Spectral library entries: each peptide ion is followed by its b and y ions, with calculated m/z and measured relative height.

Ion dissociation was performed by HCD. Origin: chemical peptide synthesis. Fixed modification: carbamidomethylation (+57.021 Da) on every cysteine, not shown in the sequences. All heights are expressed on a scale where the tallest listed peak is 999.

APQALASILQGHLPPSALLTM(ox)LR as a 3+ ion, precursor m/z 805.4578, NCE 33
169.097 119 b2
175.119 183 y1
288.203 20 y2
297.156 240 b3
368.193 242 b4
481.277 163 b5
509.292 63 y9++
552.314 51 b6
557.818 393 y10++
594.330 137 b12++
639.346 27 b7
649.370 33 y5
831.972 39 y15++
920.523 42 y8
932.030 59 y17++
967.548 103 y18++
1017.576 172 y9
1024.090 65 y19++
1059.609 80 y20++
1114.629 999 y10
1123.638 28 y21++
1187.653 53 b12
1227.713 94 y11
1300.737 61 b13
1421.793 49 y13
1549.852 33 y14

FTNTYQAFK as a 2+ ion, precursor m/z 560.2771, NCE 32
147.113 784 y1
247.142 52 y4++
249.123 689 b2
294.181 395 y2
363.166 105 b3
365.218 276 y3
379.198 46 y6++
436.219 24 y7++
464.214 203 b4
486.743 5 y8++
493.277 188 y4
656.340 375 y5
757.388 560 y6
826.373 11 b7
871.431 999 y7
972.479 591 y8

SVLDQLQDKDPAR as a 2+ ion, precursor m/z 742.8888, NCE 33
175.119 390 y1
187.108 282 b2
300.192 54 b3
343.209 999 y3
415.219 46 b4
458.236 78 y4
535.783 38 y9++
543.277 54 b5
586.331 166 y5
593.297 146 y10++
649.839 182 y11++
656.361 40 b6
699.373 204 y12++
701.358 104 y6
829.416 253 y7
942.500 175 y8
1070.559 121 y9
1142.569 250 b10
1185.586 272 y10
1298.670 142 y11

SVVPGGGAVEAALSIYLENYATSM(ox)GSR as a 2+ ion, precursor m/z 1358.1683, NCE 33
175.119 191 y1
187.108 543 b2
262.151 26 y2
286.176 131 b3
319.172 205 y3
383.229 42 b4
466.208 88 y4
553.240 255 y5
625.330 182 b8
654.288 301 y6
724.399 101 b9
725.325 262 y7
853.441 74 b10
888.388 186 y8
896.433 38 y16++
924.479 105 b11
995.516 139 b12
1002.431 397 y9
1108.600 59 b13
1131.474 428 y10
1195.632 34 b14
1215.584 397 y24++
1244.558 433 y11
1265.118 28 y25++
1407.621 999 y12
1520.705 320 y13
1607.737 828 y14
1720.821 311 y15
1791.858 339 y16
1862.895 261 y17
1991.938 190 y18

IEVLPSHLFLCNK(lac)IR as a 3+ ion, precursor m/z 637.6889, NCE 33
175.119 209 y1
243.134 393 b2
288.203 999 y2
342.202 207 b3
488.319 15 y3
602.362 44 y4
776.430 24 b7

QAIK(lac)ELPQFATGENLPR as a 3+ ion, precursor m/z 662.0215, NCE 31
175.119 204 y1
200.103 146 b2
257.155 45 b4++
272.172 458 y2
313.187 220 b3
321.676 15 b5++
378.219 24 b6++
385.256 132 y3
393.709 25 y7++
426.745 26 b7++
429.227 13 y8++
490.774 69 b8++
499.299 236 y4
502.762 2 y9++
513.303 93 b4
564.308 104 b9++
566.791 8 y10++
599.827 15 b10++
615.317 178 y11++
628.341 211 y5
642.346 345 b5
650.351 29 b11++
671.859 14 y12++
685.363 744 y6
743.383 5 b13++
755.430 607 b6
786.410 999 y7
852.483 43 b7
856.946 10 b15++
857.448 732 y8
905.473 16 b16++
928.499 11 y16++
980.541 268 b8
1004.516 523 y9
1127.609 32 b9
1132.575 90 y10
1198.647 15 b10
1229.627 42 y11